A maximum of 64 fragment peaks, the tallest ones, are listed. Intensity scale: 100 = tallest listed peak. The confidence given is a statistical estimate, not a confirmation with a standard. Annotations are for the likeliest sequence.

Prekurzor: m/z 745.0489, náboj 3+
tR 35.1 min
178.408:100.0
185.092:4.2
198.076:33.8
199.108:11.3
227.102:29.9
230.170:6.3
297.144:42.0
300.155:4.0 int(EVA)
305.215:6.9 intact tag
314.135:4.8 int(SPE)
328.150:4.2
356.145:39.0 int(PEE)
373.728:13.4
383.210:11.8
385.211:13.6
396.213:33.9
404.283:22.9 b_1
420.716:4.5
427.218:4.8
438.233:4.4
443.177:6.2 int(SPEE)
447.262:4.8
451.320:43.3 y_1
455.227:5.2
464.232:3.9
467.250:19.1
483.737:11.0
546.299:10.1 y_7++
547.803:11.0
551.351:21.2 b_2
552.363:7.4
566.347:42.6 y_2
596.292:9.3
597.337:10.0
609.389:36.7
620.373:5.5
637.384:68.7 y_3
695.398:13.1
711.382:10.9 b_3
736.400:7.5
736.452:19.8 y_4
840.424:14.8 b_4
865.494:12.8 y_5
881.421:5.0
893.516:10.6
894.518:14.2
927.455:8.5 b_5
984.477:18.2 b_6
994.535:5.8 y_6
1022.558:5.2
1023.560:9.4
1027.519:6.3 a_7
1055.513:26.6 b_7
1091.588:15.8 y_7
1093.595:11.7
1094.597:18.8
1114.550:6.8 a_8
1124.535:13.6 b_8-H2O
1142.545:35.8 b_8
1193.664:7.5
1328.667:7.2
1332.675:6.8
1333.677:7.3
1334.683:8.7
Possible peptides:
1) (+304.21)-VFC(+57.02)ESGASPEEVADK(+304.21) (confidence 0.99)
Calculated monoisotopic mass: 2232.1229 Da | Precursor mass error: +0.9 ppm | Explained intensity: 45% | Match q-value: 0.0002 | From protein: Threonine synthase-like 1 (THNSL1, Q8IYQ7) | Protein's organism: Homo sapiens | Residues the ladder does not order: none

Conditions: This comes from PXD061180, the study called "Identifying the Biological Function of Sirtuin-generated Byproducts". Source species: Homo sapiens. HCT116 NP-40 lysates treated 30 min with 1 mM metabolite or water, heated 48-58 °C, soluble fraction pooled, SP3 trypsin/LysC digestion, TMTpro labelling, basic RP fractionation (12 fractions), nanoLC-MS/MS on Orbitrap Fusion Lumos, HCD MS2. The sample: strain: HCT116; material: cell lysate; extract: soluble fraction after 48-58 °C heat gradient; multiplexed treatments: water control, O-acetyl-ADP-ribose, ADP-ribose, nicotinamide, NAD, AMP (1 mM each). The digesting enzyme was trypsin. Which instrument and fragmentation? Orbitrap Fusion Lumos and HCD.